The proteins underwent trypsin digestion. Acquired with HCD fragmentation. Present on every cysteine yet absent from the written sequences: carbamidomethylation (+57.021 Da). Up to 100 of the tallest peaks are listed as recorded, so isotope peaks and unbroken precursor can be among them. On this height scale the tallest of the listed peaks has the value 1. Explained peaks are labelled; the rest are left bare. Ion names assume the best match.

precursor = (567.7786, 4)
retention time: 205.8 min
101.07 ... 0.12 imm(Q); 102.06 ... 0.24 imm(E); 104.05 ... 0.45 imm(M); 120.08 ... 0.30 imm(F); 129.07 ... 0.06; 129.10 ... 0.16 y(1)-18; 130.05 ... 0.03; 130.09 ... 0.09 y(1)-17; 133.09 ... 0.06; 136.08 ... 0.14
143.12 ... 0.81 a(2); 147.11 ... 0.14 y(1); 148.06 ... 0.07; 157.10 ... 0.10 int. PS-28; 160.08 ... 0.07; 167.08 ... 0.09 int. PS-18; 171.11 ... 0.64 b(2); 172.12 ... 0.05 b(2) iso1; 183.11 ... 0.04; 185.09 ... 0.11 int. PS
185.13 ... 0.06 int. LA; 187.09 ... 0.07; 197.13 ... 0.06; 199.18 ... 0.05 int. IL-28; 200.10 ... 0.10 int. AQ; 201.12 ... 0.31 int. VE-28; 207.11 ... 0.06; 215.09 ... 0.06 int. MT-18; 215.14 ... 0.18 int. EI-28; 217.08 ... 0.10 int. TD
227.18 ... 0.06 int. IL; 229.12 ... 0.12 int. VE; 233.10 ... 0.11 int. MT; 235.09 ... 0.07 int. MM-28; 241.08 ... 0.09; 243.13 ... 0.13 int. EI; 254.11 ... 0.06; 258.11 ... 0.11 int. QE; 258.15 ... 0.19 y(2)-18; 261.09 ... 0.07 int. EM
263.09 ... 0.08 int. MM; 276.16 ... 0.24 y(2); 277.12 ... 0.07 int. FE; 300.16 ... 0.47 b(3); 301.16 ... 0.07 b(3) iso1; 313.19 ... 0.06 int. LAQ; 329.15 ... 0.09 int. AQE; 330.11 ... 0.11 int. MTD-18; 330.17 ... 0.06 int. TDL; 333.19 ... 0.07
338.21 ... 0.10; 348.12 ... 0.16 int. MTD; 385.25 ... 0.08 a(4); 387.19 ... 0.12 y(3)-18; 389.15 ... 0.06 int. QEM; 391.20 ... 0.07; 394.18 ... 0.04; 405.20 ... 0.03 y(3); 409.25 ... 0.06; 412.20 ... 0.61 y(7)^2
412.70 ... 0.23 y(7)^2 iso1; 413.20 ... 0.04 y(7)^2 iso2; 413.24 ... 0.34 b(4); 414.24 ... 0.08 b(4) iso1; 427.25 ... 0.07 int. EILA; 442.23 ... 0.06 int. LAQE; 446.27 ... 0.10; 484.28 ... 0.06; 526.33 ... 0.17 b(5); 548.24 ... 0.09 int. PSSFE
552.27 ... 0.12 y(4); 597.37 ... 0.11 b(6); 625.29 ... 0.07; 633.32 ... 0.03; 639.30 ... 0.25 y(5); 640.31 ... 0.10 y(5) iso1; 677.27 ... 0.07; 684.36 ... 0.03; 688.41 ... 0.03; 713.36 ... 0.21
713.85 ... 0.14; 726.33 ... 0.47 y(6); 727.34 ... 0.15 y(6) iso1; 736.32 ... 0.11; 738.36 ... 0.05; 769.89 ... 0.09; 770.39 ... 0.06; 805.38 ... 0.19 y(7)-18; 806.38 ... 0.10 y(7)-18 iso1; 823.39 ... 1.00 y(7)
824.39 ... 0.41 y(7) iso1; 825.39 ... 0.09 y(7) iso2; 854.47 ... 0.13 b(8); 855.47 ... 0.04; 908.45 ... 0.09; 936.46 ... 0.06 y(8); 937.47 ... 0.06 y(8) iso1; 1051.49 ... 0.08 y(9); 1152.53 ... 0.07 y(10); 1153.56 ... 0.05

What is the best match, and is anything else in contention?
AVEILAQEMMTDLPSSFEEK
Probability correct: 99%

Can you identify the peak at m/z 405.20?
m/z 405.20 = y(3); the last 3 residues (EEK), charge 1+.

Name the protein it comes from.
Sterol carrier protein 2 (SCP2, P22307), residues 251 to 270.